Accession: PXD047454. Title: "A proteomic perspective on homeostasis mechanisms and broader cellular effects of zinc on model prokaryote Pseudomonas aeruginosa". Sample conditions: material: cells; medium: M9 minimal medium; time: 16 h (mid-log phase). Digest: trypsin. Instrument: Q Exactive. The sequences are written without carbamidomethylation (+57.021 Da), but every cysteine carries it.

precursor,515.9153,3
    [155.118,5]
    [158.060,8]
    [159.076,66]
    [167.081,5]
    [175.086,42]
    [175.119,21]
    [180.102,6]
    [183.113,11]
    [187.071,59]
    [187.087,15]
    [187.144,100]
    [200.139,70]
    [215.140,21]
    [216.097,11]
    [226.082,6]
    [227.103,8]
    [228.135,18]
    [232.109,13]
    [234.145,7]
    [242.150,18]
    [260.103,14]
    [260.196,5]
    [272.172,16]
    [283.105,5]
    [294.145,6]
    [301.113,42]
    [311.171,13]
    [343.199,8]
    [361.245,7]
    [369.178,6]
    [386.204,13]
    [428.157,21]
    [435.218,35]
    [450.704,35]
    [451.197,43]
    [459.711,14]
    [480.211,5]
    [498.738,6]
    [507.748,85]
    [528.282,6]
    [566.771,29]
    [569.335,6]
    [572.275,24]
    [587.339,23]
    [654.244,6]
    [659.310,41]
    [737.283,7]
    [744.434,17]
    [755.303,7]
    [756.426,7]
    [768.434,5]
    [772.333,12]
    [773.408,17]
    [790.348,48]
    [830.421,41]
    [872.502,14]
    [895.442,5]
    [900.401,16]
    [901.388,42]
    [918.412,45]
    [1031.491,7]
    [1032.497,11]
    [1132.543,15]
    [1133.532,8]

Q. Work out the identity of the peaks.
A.
* 234.145 = y2
* 435.218 = y5
* 572.275 = y6
* 659.310 = y7
* 790.348 = y8
* 918.412 = y9
* 459.711 = y9^2
* 1031.491 = y10
* 1132.543 = y11
* 566.771 = y11^2
* 187.071 = b2
* 301.113 = b3
* 772.333 = y8-H2O
* 900.401 = y9-H2O
* 901.388 = y9-NH3
* 450.704 = y9-H2O^2
* 451.197 = y9-NH3^2
* 283.105 = b3-H2O
* 159.076 = a2
* 187.144 = int IT-CO
* 200.139 = int NI-CO
* 215.140 = int IT
* 228.135 = int NI
* 242.150 = int IQ
* 343.199 = int TIQ

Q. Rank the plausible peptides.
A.
1. GENITIQMSHGGSSK [very high, 99%]